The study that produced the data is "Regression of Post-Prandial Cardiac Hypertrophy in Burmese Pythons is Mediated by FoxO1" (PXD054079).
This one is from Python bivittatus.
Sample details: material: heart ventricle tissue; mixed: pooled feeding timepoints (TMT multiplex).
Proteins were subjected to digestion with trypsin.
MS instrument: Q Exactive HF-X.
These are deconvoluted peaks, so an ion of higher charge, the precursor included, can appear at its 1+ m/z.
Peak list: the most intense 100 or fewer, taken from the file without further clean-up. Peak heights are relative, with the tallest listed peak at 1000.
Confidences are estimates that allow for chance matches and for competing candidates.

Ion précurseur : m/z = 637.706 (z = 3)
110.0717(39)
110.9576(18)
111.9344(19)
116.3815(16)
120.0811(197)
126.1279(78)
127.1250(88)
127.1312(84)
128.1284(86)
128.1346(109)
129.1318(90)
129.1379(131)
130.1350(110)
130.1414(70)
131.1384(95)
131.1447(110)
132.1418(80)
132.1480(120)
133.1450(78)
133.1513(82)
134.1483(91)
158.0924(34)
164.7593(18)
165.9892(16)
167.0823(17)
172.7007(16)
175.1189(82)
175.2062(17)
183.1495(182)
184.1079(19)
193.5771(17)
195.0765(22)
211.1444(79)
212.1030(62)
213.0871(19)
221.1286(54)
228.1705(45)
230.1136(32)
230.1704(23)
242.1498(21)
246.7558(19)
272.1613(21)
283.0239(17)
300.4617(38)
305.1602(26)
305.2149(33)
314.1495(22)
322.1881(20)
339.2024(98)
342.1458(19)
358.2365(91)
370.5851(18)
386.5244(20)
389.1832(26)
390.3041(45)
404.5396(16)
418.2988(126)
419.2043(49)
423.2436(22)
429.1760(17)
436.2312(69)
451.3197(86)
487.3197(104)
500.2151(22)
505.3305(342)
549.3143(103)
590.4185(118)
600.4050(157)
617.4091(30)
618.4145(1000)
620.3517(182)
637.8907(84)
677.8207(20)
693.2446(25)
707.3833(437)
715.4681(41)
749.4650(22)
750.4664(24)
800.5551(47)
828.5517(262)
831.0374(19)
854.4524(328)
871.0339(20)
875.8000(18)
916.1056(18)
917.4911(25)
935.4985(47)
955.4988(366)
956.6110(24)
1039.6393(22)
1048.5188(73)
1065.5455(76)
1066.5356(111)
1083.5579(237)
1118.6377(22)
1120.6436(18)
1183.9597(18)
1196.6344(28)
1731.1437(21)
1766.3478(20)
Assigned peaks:
175.1189: y1 +R
322.1881: y2 +F
436.2312: y3 +N
549.3143: y4 +I
620.3517: y5 +A
707.3833: y6 +S
854.4524: y7 +F
955.4988: y8 +T
1083.5579: y9 +Q
1196.6344: y10 +I
418.2988: b1 +(+304.21)-I
505.3305: b2 +S
618.4145: b3 +L
715.4681: b4 +P
828.5517: b5 +I
956.6110: b6 +Q
158.0924: y1-NH3
305.1602: y2-NH3
419.2043: y3-NH3
1065.5455: y9-H2O
1066.5356: y9-NH3
487.3197: b2-H2O
600.4050: b3-H2O
1039.6393: b7-H2O
390.3041: a1
590.4185: a3
800.5551: a5
183.1495: internal LP-CO
211.1444: internal LP
212.1030: internal QT-H2O
230.1136: internal QT
242.1498: internal IQ
272.1613: internal SAI
339.2024: internal PIQ
120.0811: imm(F)
305.2149: cleaved tag
126.1279: reporter
127.1250: reporter
127.1312: reporter
128.1284: reporter
128.1346: reporter
129.1318: reporter
129.1379: reporter
130.1350: reporter
130.1414: reporter
131.1384: reporter
131.1447: reporter
132.1418: reporter
132.1480: reporter
133.1450: reporter
133.1513: reporter
134.1483: reporter
ID: (+304.21)-ISLPIQTFSAINFR
Probability correct: 99%
Alternatives: none
Chemical formula: C83[13C]7H144N20[15N]2O23; Share of listed intensity explained: 83%; Species: Python bivittatus; Order not fixed by the main ion series: none